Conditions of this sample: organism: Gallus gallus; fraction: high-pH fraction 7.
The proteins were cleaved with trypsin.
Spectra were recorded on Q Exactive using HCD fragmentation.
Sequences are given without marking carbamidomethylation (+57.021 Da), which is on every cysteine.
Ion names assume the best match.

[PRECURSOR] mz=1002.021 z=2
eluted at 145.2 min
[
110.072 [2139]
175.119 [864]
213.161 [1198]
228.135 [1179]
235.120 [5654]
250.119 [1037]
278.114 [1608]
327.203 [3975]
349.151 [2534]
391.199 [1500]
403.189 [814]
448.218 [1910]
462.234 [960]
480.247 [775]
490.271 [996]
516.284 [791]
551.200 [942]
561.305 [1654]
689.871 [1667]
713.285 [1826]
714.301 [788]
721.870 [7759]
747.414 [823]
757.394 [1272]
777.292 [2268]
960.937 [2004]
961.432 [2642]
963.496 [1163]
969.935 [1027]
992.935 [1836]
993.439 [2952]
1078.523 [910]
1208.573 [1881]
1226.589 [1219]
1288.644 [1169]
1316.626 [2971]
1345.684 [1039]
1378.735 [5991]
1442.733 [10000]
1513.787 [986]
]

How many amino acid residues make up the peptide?
Peptide length = 18 residues.

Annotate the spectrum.
y1 175.119, y6 747.414, y8 963.496, y9 1078.523, y12 1345.684, y13 1442.733, y13^2 721.870, y14 1513.787, y14^2 757.394, b2 213.161, b3 327.203, b4 490.271, b5 561.305, y13-64 1378.735, y13-64^2 689.871, NYA internal 349.151, LNY internal 391.199, LNYA internal 462.234, PGPLD internal 480.247

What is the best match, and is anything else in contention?
- VLNYAPGPLDTDM[+15.9949]QLLAR (99%)

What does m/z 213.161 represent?
Identity of m/z 213.161: b2 - the first 2 residues (VL), charge 1+.

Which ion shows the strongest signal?
For m/z 1442.733, the assignment is y13: the last 13 residues (PGPLDTDMQLLAR), charge 1+.

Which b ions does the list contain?
b2, b3, b4 and b5.